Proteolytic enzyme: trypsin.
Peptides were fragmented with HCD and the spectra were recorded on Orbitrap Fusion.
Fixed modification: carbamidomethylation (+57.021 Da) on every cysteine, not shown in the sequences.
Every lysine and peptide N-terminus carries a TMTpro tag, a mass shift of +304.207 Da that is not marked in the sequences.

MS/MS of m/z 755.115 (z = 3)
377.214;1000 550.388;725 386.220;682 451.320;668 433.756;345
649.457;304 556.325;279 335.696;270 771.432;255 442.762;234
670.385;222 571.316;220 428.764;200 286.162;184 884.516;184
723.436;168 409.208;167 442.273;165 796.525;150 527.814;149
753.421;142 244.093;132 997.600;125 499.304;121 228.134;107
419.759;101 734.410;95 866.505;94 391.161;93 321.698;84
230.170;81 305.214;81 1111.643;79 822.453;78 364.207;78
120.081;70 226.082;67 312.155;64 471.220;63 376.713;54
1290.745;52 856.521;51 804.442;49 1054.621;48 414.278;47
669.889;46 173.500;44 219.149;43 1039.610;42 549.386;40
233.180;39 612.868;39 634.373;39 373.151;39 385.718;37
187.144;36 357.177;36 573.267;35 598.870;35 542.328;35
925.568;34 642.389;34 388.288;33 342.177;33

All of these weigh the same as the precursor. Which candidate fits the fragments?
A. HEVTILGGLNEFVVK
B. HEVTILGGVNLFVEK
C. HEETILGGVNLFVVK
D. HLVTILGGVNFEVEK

A = HEVTILGGLNEFVVK. How many b and y ions does each candidate match? 24 for A, 16 for B, 8 for C and 2 for D.

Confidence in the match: 0.99
Annotated peaks:
y1	451.320
y2	550.388
y3	649.457
y4	796.525
y5	925.568
y6	1039.610
b1	442.273
b2	571.316
b2^2+	286.162
b3	670.385
b3^2+	335.696
b4	771.432
b4^2+	386.220
b5	884.516
b5^2+	442.762
b6	997.600
b6^2+	499.304
b7	1054.621
b7^2+	527.814
b8	1111.643
b8^2+	556.325
b9^2+	612.868
b10^2+	669.889
b11^2+	734.410
b4-H2O	753.421
b4-H2O^2+	377.214
b5-H2O	866.505
b5-H2O^2+	433.756
a1	414.278
a3	642.389
a5	856.521
int. NE-H2O	226.082
int. LN	228.134
int. NE	244.093
int. GGLN	342.177
int. LNE	357.177
int. NEF-H2O	373.151
int. NEF	391.161
imm F	120.081
tag ion	305.214